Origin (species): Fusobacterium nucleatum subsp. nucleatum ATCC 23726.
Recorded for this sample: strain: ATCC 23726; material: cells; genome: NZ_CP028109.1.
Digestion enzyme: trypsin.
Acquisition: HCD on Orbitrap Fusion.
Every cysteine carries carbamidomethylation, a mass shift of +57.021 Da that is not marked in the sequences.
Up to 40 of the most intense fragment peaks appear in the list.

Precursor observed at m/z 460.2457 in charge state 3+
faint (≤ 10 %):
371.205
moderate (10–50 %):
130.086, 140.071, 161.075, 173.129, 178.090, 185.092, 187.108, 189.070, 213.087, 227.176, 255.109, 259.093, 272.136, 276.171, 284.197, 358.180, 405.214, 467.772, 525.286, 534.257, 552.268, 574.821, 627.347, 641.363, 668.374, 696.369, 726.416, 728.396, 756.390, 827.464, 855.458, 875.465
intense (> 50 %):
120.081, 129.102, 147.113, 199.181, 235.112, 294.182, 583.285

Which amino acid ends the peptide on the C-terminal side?
The residue is lysine (K).

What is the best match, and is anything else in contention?
ETVDRLLEEFK (confidence 99%)

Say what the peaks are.
147.113 is y1; 294.182 is y2; 552.268 is y4; 467.772 is y7(2+); 525.286 is y8(2+); 574.821 is y9(2+); 827.464 is b7; 129.102 is y1-H2O; 130.086 is y1-NH3; 276.171 is y2-H2O; 405.214 is y3-H2O; 534.257 is y4-H2O; 213.087 is b2-H2O; 583.285 is b5-H2O; 696.369 is b6-H2O; 371.205 is int VDR; 120.081 is immonium F